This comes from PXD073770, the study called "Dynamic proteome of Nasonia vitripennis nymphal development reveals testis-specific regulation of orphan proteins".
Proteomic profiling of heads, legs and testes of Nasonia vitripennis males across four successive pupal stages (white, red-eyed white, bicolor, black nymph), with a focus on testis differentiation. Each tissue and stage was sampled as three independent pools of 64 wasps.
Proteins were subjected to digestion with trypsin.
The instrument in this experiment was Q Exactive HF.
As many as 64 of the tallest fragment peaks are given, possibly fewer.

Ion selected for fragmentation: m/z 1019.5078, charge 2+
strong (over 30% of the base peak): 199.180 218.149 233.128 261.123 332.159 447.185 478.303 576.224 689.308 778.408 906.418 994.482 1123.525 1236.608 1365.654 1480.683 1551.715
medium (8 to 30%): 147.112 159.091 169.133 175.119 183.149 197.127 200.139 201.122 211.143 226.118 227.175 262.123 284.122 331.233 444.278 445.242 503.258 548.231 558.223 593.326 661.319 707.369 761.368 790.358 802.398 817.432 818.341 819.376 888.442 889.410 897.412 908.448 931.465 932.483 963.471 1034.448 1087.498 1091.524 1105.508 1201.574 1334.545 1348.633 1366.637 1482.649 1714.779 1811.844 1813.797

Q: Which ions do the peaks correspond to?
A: 906.418 = y16^2, 1123.525 = y10, 233.128 = internal PY-CO, 994.482 = y9, 447.185 = internal PYAD, 1551.715 = y14, 261.123 = internal PY, 332.159 = internal PYA, 1236.608 = y11, 1480.683 = y13, 778.408 = y7, 199.180 = a2, 1365.654 = y12, 689.308 = internal PYADEL, 478.303 = y4, 218.149 = y2, 1811.844 = y16, 147.112 = y1, 227.175 = b2, 331.233 = y3, 707.369 = y6, 1105.508 = y10-H2O, 897.412 = y16-H2O^2, 1714.779 = y15, 802.398 = b7, 201.122 = y2-NH3, 593.326 = y5, 445.242 = internal LPYA, 183.149 = internal LP-CO, 200.139 = y2-H2O, 1348.633 = y12-NH3, 211.143 = internal LP

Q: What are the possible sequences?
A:
  LLPYADELESEANDFLAK - 99%

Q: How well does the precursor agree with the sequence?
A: Since the calculated m/z is 1019.5044, the error works out to +3.3 ppm.

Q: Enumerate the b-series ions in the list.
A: b2 and b7.

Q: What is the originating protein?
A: Proteasome activator complex subunit 4 (A0A7M7J081), residues 49 to 66.

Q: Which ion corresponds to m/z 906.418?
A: m/z 906.418 is identified as y16^2, representing the last 16 residues (PYADELESEANDFLAK), charge 2+.